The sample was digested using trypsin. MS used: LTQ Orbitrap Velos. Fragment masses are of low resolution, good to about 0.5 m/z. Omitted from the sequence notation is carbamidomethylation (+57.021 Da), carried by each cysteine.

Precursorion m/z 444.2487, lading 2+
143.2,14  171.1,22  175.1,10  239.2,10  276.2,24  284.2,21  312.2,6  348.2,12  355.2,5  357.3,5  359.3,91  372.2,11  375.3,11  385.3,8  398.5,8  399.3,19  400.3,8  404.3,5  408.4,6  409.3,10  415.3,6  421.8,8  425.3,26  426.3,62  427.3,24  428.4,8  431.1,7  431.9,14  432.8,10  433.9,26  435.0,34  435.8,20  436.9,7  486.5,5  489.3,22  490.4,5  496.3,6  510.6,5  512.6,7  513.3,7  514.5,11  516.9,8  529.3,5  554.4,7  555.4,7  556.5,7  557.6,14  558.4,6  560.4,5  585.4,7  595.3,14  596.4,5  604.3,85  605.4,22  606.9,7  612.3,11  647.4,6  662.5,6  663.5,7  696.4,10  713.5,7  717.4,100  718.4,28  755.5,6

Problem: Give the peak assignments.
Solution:
175.1,y1 +R
276.2,y2 +T
375.3,y3 +V
489.3,y4 +N
604.3,y5 +D
717.4,y6 +L
359.3,y6²⁺
171.1,b2 +GL
284.2,b3 +L
399.3,b4 +D
513.3,b5 +N
612.3,b6 +V
713.5,b7 +T
357.3,y3-H2O
496.3,b5-NH3
595.3,b6-NH3
696.4,b7-NH3
143.2,a2
435.0,precursor-H2O²⁺
490.4,y4 iso1
596.4,b6-NH3 iso1
605.4,y5 iso1
718.4,y6 iso1

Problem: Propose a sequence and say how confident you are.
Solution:
#1 GLLDNVTR (99%)

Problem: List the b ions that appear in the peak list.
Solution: b2, b3, b4, b5, b6 and b7.

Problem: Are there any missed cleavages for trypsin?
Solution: Missed sites: 0.

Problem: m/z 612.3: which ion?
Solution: It is b6 at m/z 612.3: the first 6 residues (GLLDNV), charge 1+.

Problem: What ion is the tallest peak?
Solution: That peak, m/z 717.4, is y6: the last 6 residues (LDNVTR), charge 1+.